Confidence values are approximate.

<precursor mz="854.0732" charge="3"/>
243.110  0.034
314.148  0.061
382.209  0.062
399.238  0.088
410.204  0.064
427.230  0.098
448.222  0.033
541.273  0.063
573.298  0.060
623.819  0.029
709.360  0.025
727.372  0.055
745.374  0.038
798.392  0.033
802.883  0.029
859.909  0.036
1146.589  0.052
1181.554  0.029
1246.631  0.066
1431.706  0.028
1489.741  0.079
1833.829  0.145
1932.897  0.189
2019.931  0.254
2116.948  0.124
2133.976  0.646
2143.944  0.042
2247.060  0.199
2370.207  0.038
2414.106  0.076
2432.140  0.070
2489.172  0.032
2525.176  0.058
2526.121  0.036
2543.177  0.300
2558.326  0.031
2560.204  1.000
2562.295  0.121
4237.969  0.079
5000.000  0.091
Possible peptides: {"AGANINSVDNDGWTPLHAAAHWDK": "65%", "AGANLNSVDNDGWTPLHAAAHWDK": "35%"}
I/L variants: identical fragment masses.
Measured neutral mass: 2559.198 Da
Explained peaks under the best match:
| m/z | ion |
|---|---|
| 2560.204 | prec |
| 2133.976 | y19 |
| 2019.931 | y18 |
| 2247.060 | y20 |
| 1932.897 | y17 |
| 1833.829 | b18 |
| 2116.948 | y19-NH3 |
| 427.230 | b5 |
| 399.238 | a5 |
| 1489.741 | y13 |
| 2414.106 | b23 |
| 2432.140 | y22 |
| 1246.631 | y11 |
| 410.204 | b5-NH3 |
| 541.273 | b6 |
| 314.148 | b4 |
| 573.298 | y10++ |
| 727.372 | b8 |
| 745.374 | y13++ |
| 859.909 | y15++ |
| 243.110 | int(GAN) |
| 448.222 | y3 |
| 798.392 | y7 |
| 2489.172 | y23 |
| 623.819 | y11++ |
| 802.883 | y14++ |
| 709.360 | b8-H2O |

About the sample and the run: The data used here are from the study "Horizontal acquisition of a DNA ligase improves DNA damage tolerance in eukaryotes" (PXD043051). Material from Adineta vaga was analysed. Recorded for this sample: material: whole animal soluble protein extract. Proteins were digested with trypsin. These spectra were measured on timsTOF Pro.